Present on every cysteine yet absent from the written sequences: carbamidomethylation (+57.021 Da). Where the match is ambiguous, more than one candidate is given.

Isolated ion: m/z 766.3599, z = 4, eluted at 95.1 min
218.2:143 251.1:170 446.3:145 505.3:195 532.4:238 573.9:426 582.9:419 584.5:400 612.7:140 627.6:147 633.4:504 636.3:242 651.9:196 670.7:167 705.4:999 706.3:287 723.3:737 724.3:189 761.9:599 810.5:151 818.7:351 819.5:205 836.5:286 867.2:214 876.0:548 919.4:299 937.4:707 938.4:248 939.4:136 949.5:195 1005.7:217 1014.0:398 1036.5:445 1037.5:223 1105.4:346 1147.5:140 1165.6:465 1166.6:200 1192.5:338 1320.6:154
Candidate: HIEGTHESTATMNLNNFEVTLSMATDAK
Est. probability: 0.99
Modified residues: none | Theoretical neutral mass: 3061.4121 Da | Source protein: Apolipoprotein Bb, tandem duplicate 1 isoform X1 (apobb.1, A0A8M2B7H0) | Residues: 3062-3089 | Observed mass: 3061.410 Da | Residues whose order the peaks leave open: H1-I2, E3-S8, T9-A10, M12-N13, L14-N15, A24-D26, A27-K28
Fragment ions: 218.2 [y2], 251.1 [b2], 446.3 [b8^2+], 505.3 [y5], 532.4 [b10^2+], 582.9 [b11^2+], 584.5 [b16^3+], 633.4 [b17^3+], 636.3 [y6], 705.4 [b13^2+], 723.3 [y7], 724.3 [y7 13C], 818.7 [b15^2+], 836.5 [y8], 876.0 [b16^2+], 919.4 [y9-H2O], 937.4 [y9], 938.4 [y9 13C], 949.5 [b17^2+], 1014.0 [b18^2+], 1036.5 [y10], 1037.5 [y10 13C], 1147.5 [y11-H2O or b11-NH3], 1165.6 [y11], 1166.6 [y11 13C]

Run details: The biological source of the sample is Danio rerio. Experimental condition: material: extracellular vesicles. Protease used: trypsin. Instrument = LTQ Orbitrap; fragmentation = HCD. Expect fragment mass errors of up to 0.5 m/z.